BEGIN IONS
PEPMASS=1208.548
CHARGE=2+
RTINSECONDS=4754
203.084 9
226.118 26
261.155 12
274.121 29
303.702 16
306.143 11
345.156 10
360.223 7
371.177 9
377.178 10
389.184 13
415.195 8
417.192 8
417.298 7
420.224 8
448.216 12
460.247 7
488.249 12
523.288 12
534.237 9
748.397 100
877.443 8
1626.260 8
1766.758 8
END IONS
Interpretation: MAAAYAAFSNGGTYYEPQYVNK
How sure: very likely, 90%
PTMs: none | Molecular formula: C110H154N26O34S | Calculated mass: 2415.0841 Da | Intensity explained: 72% | From protein: Penicillin-binding protein PBP1A (pbp1a, A0AAX1K0V0) | Residues the ladder does not order: M1-A2, Y5-Y15, P17-Q18, N21-K22
Interpreted peaks:
- b2, 203.08
- int(PQ), 226.12
- y2, 261.16
- b3, 274.12
- int(AAY), 306.14
- b4, 345.16
- y3, 360.22
- int(YVN), 377.18
- int(PQY), 389.18
- int(PQYV), 488.25
- y4, 523.29
- y6, 748.40
- y7, 877.44

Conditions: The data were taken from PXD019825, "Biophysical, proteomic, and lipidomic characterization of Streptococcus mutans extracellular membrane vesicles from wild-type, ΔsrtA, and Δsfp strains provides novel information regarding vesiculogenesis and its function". The sample is from Streptococcus mutans serotype C. Sample details: material: cytoplasmic membrane; medium: Terleckyj defined medium; genotype: srtA deletion. Digestion protease: trypsin. Instrument | Q Exactive HF.